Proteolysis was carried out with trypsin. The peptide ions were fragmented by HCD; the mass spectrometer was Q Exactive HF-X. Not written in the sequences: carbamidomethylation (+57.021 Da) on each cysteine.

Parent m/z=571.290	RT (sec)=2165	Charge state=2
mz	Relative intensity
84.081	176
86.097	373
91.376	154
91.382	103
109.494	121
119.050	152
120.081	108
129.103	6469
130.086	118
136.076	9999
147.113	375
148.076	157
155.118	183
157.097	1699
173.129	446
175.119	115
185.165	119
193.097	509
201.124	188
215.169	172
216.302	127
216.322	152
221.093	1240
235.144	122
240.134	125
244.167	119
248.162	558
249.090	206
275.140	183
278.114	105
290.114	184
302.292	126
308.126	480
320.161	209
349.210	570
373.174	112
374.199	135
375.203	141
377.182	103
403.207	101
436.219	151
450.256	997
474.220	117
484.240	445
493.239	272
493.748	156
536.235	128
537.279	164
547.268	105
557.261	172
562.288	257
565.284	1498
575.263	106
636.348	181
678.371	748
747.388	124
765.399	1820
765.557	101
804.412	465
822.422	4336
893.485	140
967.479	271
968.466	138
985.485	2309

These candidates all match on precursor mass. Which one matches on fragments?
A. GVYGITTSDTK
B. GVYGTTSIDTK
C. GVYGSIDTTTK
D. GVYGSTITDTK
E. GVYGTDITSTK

Select C (GVYGSIDTTTK).

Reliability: 99%
Assignments: 84.081 (immonium K-NH3); 86.097 (immonium L/I); 129.103 (a2); 130.086 (y1-NH3); 136.076 (immonium Y); 147.113 (y1); 157.097 (b2); 173.129 (internal SI-CO); 193.097 (internal YG-CO); 201.124 (internal SI); 221.093 (internal YG); 248.162 (y2); 290.114 (internal YGS-H2O); 308.126 (internal YGS); 320.161 (b3); 349.210 (y3); 373.174 (internal GSID); 374.199 (y7-H2O²⁺); 377.182 (b4); 450.256 (y4); 484.240 (y9-H2O²⁺); 547.268 (y5-H2O); 562.288 (prec-H2O²⁺); 565.284 (y5); 678.371 (y6); 747.388 (y7-H2O); 765.399 (y7); 804.412 (y8-H2O); 822.422 (y8); 967.479 (y9-H2O); 968.466 (y9-NH3); 985.485 (y9)